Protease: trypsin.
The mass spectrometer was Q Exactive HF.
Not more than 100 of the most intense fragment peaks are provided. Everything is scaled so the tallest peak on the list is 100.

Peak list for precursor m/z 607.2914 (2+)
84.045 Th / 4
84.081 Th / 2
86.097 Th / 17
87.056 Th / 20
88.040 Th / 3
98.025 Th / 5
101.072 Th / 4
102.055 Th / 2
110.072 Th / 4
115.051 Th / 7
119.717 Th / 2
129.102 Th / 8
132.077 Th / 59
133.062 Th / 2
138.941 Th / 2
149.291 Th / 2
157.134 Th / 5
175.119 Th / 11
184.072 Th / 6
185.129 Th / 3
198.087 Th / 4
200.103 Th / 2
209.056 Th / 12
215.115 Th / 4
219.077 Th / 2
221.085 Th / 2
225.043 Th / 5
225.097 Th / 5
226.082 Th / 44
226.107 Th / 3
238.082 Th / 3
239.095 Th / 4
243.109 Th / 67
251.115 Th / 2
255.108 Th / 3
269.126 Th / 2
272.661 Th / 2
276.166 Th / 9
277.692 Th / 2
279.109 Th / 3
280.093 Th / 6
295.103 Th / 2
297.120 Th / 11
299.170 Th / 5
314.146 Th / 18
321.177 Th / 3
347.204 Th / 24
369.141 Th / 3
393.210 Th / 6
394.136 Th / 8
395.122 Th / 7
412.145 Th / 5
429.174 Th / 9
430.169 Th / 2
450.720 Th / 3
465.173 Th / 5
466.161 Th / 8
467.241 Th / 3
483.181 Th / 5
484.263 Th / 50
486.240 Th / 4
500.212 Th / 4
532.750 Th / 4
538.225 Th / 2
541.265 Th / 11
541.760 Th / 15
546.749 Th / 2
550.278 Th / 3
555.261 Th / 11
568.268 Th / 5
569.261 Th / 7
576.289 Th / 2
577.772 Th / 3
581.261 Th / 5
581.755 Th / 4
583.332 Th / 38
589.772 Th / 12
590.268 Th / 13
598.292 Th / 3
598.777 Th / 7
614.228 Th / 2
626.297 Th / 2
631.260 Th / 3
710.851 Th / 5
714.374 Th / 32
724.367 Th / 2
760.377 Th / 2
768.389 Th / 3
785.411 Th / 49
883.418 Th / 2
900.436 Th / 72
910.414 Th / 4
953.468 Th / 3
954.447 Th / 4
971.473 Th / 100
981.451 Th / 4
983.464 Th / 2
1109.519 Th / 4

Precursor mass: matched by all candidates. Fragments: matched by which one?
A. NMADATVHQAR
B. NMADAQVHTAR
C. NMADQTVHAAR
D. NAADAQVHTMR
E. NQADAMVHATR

NQADAMVHATR (E). Matched b and y ions by option: 2 for A, 6 for B, 2 for C, 2 for D and 16 for E.

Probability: 99%
Assigned peaks:
y9	971.473
y8	900.436
b2	243.109
y4	484.263
y7	785.411
b2-NH3	226.082
y5	583.332
y6	714.374
y3	347.204
a1	87.056
b3	314.146
y10-NH3++	541.760
b3-NH3	297.120
y1	175.119
y10-H2O++	541.265
b4	429.174
y2	276.166
precursor-NH3++	598.777
y7++	393.210
b5-NH3	483.181
b4-NH3	412.145
b2-H2O	225.097
y9++	486.240
imm H	110.072
a2	215.115
imm Q-NH3	84.045
b5	500.212
y9-NH3	954.447
imm Q	101.072
imm D	88.040
y9-H2O	953.468
y7-NH3	768.389
y8++	450.720
y4-NH3	467.241
precursor-H2O++	598.292
y8-NH3	883.418
b6-NH3	614.228
internal QA	200.103